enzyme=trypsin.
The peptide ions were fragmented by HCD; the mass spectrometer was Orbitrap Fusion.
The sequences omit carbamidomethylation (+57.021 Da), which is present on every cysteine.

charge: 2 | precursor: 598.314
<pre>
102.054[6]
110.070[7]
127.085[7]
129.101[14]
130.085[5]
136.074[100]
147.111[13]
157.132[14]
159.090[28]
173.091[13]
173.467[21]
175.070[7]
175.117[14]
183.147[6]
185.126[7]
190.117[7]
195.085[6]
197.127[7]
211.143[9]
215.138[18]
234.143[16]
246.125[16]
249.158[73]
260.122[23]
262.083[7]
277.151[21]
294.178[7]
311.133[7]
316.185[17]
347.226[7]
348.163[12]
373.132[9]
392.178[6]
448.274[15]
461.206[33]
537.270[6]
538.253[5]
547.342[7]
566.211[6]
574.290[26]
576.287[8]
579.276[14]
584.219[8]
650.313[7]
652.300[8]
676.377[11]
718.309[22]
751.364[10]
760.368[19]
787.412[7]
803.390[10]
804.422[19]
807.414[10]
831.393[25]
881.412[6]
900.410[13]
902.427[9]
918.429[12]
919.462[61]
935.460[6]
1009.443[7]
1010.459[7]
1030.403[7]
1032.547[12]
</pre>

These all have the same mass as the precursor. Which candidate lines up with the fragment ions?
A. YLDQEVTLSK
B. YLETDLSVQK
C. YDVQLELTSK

Choice A, YLDQEVTLSK.

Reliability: secure
Peak labels: 102.05 -> immonium E, 129.10 -> y1-H2O, 130.09 -> y1-NH3, 136.07 -> immonium Y, 147.11 -> y1, 197.13 -> int TL-H2O, 215.14 -> int TL, 234.14 -> y2, 249.16 -> a2, 277.15 -> b2, 347.23 -> y3, 373.13 -> int DQE, 392.18 -> b3, 448.27 -> y4, 547.34 -> y5, 676.38 -> y6, 787.41 -> y7-NH3, 831.39 -> b7-H2O, 902.43 -> y8-NH3, 919.46 -> y8, 1032.55 -> y9
Looks chimeric with: GHCQTPGEYWLGNDR/3 at m/z 597.26, with 175.12 -> y1, 195.09 -> b2, 461.21 -> y4, 574.29 -> y5, 584.22 -> b5, 760.37 -> y6